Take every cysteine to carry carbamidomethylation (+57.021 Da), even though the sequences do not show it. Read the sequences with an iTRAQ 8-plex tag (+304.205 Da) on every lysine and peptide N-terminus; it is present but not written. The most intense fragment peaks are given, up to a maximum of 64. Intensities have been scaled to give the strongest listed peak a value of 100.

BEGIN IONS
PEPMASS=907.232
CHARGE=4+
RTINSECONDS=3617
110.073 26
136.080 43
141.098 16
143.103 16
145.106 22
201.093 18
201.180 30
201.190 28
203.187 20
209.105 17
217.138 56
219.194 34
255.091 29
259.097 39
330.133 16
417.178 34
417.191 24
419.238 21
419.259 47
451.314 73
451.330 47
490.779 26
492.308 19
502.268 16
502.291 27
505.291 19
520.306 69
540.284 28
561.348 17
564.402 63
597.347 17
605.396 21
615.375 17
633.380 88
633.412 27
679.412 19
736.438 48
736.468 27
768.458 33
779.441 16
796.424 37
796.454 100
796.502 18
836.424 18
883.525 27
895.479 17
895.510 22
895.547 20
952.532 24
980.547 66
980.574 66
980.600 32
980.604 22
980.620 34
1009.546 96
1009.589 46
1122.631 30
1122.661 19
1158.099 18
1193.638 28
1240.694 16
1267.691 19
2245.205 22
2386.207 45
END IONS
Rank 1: NTLYVGGLAEEVNESILHAAFIPFGDIK (prob. 99%)
Mods: only the fixed ones
Calculated monoisotopic mass: 3624.9653 Da
Bonds covered: 18 of 27
Measured neutral mass: 3624.899 Da
Annotated peaks: 110.07 -> imm(H), 209.11 -> int. HA, 417.18 -> int. PFGD, 419.26 -> b1, 451.31 -> y1, 490.78 -> y6++, 492.31 -> a2, 502.29 -> b2-H2O, 520.31 -> b2, 564.40 -> y2, 605.40 -> a3, 615.38 -> b3-H2O, 633.38 -> b3, 679.41 -> y3, 736.44 -> y4, 768.46 -> a4, 779.44 -> b4-NH3, 796.45 -> b4, 883.53 -> y5, 895.51 -> b5, 952.53 -> b6, 980.57 -> y6, 1009.55 -> b7, 1122.63 -> b18++, 1122.66 -> b8, 1158.10 -> b19++, 1193.64 -> b9, 1240.69 -> y8, 2386.21 -> b20

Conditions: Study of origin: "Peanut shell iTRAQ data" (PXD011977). The origin of the sample is Arachis hypogaea. The sample: run type: fraction series; material: shell; extract: high-pH reversed-phase peptide fraction; itraq channels: mixed treatment conditions. The digestion used trypsin. Instrument of acquisition: TripleTOF 5600.